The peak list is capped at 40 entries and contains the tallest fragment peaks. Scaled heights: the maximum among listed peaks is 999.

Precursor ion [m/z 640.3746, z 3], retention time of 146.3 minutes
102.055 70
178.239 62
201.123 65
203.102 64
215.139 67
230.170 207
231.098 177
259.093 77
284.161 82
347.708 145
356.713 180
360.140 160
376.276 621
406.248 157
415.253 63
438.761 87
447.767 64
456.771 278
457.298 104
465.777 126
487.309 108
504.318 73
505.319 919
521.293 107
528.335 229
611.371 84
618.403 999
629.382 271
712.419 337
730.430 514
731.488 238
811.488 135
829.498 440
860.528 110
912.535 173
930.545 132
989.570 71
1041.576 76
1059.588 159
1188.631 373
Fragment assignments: 102.055 E immonium; 201.123 int(TV); 203.102 int(TT); 230.170 cleaved tag; 231.098 int(TE); 259.093 int(EE); 360.140 int(TEE); 376.276 y1; 457.298 b2; 487.309 y2-H2O; 505.319 y2; 528.335 b3; 611.371 b4-H2O; 618.403 y3; 629.382 b4; 712.419 b5-H2O; 730.430 b5; 731.488 y4; 811.488 b6-H2O; 829.498 b6; 860.528 y5; 912.535 b7-H2O; 930.545 b7; 989.570 y6; 1041.576 b8-H2O; 1059.588 b8; 1188.631 b9
Candidate peptides:
1) (tmt)-NLATTVTEEILEK(tmt) | secure
Molecular formula: C79[13C]8H149N17[15N]2O28; Mass error: -0.5 ppm; Share of listed intensity explained: 82%; Protein's organism: Felis catus

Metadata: The sample originates from Felis catus. The sample: material: kidney medulla. The proteins were cleaved with trypsin. These spectra were measured on Orbitrap Fusion Lumos.